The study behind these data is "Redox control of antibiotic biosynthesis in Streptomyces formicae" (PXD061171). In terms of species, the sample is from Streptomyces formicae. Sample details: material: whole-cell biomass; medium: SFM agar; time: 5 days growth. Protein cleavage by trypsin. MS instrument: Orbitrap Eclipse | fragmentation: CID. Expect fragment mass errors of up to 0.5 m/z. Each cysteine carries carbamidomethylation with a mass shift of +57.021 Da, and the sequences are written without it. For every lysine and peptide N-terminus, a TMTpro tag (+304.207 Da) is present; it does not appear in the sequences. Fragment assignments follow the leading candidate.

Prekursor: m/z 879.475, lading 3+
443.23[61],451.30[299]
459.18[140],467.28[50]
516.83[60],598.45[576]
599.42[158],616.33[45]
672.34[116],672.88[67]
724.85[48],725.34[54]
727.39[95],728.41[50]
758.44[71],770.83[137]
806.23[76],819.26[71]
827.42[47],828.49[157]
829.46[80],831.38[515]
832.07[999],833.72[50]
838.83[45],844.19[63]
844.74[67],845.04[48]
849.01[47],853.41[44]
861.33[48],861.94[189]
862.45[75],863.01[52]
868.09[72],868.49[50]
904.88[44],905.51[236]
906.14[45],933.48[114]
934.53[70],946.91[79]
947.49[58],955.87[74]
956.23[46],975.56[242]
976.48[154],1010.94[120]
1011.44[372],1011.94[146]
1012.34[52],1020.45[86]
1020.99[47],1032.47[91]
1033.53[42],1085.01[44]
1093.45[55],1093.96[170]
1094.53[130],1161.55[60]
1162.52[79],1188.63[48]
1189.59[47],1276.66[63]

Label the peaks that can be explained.
- 451.30: y1
- 598.45: y2
- 727.39: y3
- 828.49: y4
- 975.56: y5
- 1188.63: y7
- 933.48: b7
- 1032.47: b8
- 1161.55: b9
- 724.85: b12^2
- 831.38: b14^2
- 1020.45: b17^2
- 1093.96: b18^2
- 672.34: b11-H2O^2
- 1010.94: b17-H2O^2
- 599.42: y2 13C
- 728.41: y3 13C
- 829.46: y4 13C
- 934.53: b7 13C
- 976.48: y5 13C
- 1033.53: b8 13C

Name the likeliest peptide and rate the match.
SAANDAVVESLSNVFTEFK (confident, 99%)

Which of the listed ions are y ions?
y1, y2, y3, y4, y5 and y7.

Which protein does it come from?
Cell division protein FtsK (KY5_5878, A0A291QHA4), residues 470 to 488.

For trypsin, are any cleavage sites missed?
Zero missed sites.